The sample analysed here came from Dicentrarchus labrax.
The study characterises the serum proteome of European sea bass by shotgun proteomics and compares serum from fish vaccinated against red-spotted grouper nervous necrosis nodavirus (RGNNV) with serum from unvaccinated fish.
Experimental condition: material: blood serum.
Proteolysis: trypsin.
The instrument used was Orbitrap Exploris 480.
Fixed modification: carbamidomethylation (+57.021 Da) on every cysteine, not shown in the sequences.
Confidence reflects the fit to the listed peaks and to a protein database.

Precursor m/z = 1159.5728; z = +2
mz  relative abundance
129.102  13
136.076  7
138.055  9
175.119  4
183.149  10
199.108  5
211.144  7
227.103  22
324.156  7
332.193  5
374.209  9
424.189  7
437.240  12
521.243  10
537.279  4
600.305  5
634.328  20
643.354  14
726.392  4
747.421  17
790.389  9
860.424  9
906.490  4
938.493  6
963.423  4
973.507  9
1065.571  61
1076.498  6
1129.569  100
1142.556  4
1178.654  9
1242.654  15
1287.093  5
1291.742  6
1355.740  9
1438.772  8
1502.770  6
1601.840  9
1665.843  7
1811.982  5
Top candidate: SEPEPIYM[Oxidation]LIPLEM[Oxidation]PSANVR (prob. 90%)
Modifications: oxidation on M8 and oxidation on M14; Elemental formula: C102H164N24O33S2; Calculated mass: 2317.1334 Da; Intensity explained: 76%; Cleavages seen: 9 of 19; Taxon: Dicentrarchus labrax; Observed mass: 2317.131 Da; Residues whose order the peaks leave open: S1-E4, P5-I6, P11-E13, P15-V19
Peak labels: 1129.569 y10, 1065.571 y10-64, 634.328 internal-PIYM[Oxidation]L, 1242.654 y11, 643.354 y6, 437.240 internal-PEPI, 521.243 internal-PIYM[Oxidation], 1601.840 y14-64, 1178.654 y11-64, 1355.740 y12, 790.389 y7, 374.209 internal-PIY, 1438.772 y13-64, 1665.843 y14, 136.076 Imm-Y, 324.156 internal-PEP, 424.189 internal-IYM[Oxidation], 1291.742 y12-64, 1502.770 y13, 1076.498 b9, 938.493 y16^2, 600.305 internal-PEPIY, 1811.982 y16-64, 175.119 y1, 963.423 b8, 906.490 y16-64^2, 726.392 y7-64, 537.279 internal-IYM[Oxidation]L